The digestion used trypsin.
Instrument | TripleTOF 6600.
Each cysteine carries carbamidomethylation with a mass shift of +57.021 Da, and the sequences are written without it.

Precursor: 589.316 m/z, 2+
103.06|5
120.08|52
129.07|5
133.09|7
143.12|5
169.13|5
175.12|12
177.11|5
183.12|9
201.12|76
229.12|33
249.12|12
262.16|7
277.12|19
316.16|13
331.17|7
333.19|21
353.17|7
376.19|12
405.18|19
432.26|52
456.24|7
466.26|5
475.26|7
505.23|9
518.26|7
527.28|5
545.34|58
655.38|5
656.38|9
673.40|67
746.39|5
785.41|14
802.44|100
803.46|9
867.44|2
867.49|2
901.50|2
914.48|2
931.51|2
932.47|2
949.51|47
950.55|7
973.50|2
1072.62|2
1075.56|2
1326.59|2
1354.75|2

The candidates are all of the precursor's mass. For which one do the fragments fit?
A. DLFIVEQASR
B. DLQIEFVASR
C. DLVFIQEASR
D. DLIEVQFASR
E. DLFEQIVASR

DLFEQIVASR, choice E. A count of matched b and y ions gives 7 for A, 6 for B, 5 for C, 5 for D and 11 for E.

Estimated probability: 0.99
Fragment ions:
m/z 120.08: Imm-F
m/z 175.12: y1
m/z 201.12: a2
m/z 229.12: b2
m/z 249.12: internal FE-CO
m/z 277.12: internal FE
m/z 333.19: y3
m/z 376.19: b3
m/z 405.18: internal FEQ
m/z 432.26: y4
m/z 466.26: y8-H2O++
m/z 475.26: y8++
m/z 505.23: b4
m/z 518.26: internal LFEQ
m/z 545.34: y5
m/z 656.38: y6-NH3
m/z 673.40: y6
m/z 785.41: y7-NH3
m/z 802.44: y7
m/z 949.51: y8